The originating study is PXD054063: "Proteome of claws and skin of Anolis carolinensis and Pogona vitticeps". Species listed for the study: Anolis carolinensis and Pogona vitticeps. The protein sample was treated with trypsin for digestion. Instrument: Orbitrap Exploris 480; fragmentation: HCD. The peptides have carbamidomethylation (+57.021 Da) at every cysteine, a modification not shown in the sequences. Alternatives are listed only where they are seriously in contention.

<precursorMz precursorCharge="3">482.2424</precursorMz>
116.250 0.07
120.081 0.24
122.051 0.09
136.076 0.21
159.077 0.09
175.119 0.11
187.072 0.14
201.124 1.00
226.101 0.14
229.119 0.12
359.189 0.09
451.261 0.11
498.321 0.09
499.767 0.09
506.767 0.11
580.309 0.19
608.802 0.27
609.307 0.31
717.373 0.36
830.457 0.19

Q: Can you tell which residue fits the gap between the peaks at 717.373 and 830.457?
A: Spacing 113.084 -> leucine or isoleucine (L/I), residue mass 113.084.

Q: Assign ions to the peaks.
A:
imm Y 136.08
internal-GE-CO 159.08
y1 175.12
internal-GE 187.07
a2 201.12
b2 229.12
y5++ 359.19
y3 451.26
y8-H2O++ 506.77
y4 580.31
y10++ 608.80
y10++ M+1 609.31
y5 717.37
y6 830.46

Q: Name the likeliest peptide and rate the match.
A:
* DLGEEALHEYLR (prob. 99%)